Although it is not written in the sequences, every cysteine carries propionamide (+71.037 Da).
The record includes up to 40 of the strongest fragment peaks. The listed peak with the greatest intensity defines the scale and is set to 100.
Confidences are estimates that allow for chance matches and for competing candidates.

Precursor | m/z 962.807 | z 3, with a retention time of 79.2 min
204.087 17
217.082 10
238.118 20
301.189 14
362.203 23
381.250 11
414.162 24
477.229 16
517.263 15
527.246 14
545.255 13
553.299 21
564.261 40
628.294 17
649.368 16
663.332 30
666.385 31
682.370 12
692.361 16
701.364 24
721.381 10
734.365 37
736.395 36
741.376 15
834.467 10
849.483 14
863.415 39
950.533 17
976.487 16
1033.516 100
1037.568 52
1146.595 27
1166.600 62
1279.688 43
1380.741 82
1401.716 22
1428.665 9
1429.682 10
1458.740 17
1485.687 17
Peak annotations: 362.203 (y4), 381.250 (PGLL internal), 477.229 (y5), 517.263 (y11++), 553.299 (b6), 564.261 (y6), 663.332 (y7), 666.385 (b7), 692.361 (y15-H2O++), 701.364 (y15++), 734.365 (y8), 834.467 (b9-H2O), 863.415 (y9), 976.487 (y10), 1033.516 (y11), 1146.595 (y12), 1401.716 (y15), 1428.665 (b14), 1458.740 (y16), 1485.687 (b15)
Top candidate: VGEPGLLSVDCSEAGPGTLGLEAVSDSGAK (very likely)
Mods: only the fixed ones
Theoretical neutral mass: 2885.3964 Da
Explained intensity: 51%
Source protein: Filamin B (FLNB, E1BKX7)
Position in protein: 1148-1177
Taxon: Bos taurus
Observed mass: 2885.399 Da
Another precursor seems to contribute: SETGGITLESTLSGNAFLK [z=2] - 217.082 (b2), 545.255 (b6), 649.368 (y6), 736.395 (y7), 849.483 (y8), 950.533 (y9), 1166.600 (y11), 1279.688 (y12), 1380.741 (y13)

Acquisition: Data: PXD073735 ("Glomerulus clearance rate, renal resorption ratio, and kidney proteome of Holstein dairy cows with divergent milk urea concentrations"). Species of origin: Bos taurus. Digestion protease: trypsin. The instrument was Q Exactive HF.